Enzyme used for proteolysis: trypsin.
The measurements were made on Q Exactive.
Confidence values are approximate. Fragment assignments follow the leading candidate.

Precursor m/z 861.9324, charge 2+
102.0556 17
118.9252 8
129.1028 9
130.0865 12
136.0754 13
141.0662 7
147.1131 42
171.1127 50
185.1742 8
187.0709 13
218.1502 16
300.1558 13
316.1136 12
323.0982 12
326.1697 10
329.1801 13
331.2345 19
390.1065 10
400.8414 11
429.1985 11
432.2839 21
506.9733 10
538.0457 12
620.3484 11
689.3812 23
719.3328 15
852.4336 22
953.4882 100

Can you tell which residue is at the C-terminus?
Lysine, symbol K.

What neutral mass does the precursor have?
Multiplying (m/z − 1.00728) by 2 gives a neutral mass of 1721.850 Da.

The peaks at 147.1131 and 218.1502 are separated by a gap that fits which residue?
Gap 71.0371: alanine (A), residue mass 71.0371.

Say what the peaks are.
102.0556 → imm E
129.1028 → y1-H2O
130.0865 → y1-NH3
136.0754 → imm Y
147.1131 → y1
171.1127 → b2
187.0709 → internal-GE
218.1502 → y2
300.1558 → b3
316.1136 → internal-GEE
329.1801 → internal-NLT
331.2345 → y3
429.1985 → b4
432.2839 → y4
689.3812 → y6
953.4882 → y8

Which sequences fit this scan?
1. LGEENNLTYEQTLAK (prob. 99%)

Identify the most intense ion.
m/z 953.4882 represents y8, namely the last 8 residues (TYEQTLAK), charge 1+.